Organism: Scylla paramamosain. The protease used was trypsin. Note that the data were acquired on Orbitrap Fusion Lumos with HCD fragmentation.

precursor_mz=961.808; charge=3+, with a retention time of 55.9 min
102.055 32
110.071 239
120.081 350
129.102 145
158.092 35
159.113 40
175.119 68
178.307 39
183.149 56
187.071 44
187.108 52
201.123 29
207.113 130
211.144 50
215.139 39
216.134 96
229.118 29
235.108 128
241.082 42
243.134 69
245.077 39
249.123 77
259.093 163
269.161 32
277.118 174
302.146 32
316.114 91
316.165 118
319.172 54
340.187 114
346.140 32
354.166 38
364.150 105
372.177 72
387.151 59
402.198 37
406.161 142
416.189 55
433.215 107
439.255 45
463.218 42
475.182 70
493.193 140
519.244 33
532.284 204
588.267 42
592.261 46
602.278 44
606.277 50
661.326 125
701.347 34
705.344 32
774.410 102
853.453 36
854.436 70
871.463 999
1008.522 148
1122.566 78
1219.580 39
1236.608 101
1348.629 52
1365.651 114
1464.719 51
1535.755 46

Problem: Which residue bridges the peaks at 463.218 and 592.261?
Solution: Spacing 129.043 -> glutamate (E), residue mass 129.043.

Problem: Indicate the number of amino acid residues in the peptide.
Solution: Length: 26 residues.

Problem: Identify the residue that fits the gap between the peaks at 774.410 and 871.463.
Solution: The spacing of 97.053 matches proline (P), whose residue mass is 97.053.

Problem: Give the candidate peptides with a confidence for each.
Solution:
1. VSFEELISKADEAVENNHPLEVNSGR | firm, 99%

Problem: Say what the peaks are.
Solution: Imm-E = 102.055, Imm-H = 110.071, Imm-F = 120.081, y1-NH3 = 158.092, a2 = 159.113, y1 = 175.119, internal PL-CO = 183.149, internal AD = 187.071, b2 = 187.108, internal IS = 201.123, internal SF-CO = 207.113, internal PL = 211.144, internal EL-CO = 215.139, internal SK = 216.134, internal VE = 229.118, internal SF = 235.108, internal EE-H2O = 241.082, internal EL = 243.134, internal DE = 245.077, internal FE-CO = 249.123, internal EE = 259.093, internal FE = 277.118, y3-NH3 = 302.146, internal ADE = 316.114, b3-H2O = 316.165, y3 = 319.172, internal PLE = 340.187, internal SFE-H2O = 346.140, internal EEL-H2O = 354.166, internal SFE = 364.150, internal EEL = 372.177, internal ADEA = 387.151, internal SKAD = 402.198, internal FEE = 406.161, y4-NH3 = 416.189, y4 = 433.215, internal PLEV = 439.255, b4 = 463.218, internal SFEE = 493.193, internal FEEL = 519.244, y5 = 532.284, b5 = 592.261, y6 = 661.326, b13-H2O(2+) = 701.347, b6 = 705.344, y7 = 774.410, y8-H2O = 853.453, y8-NH3 = 854.436, y8 = 871.463, y9 = 1008.522, y10 = 1122.566, y11-NH3 = 1219.580, y11 = 1236.608, y12-NH3 = 1348.629, y12 = 1365.651, y13 = 1464.719, y14 = 1535.755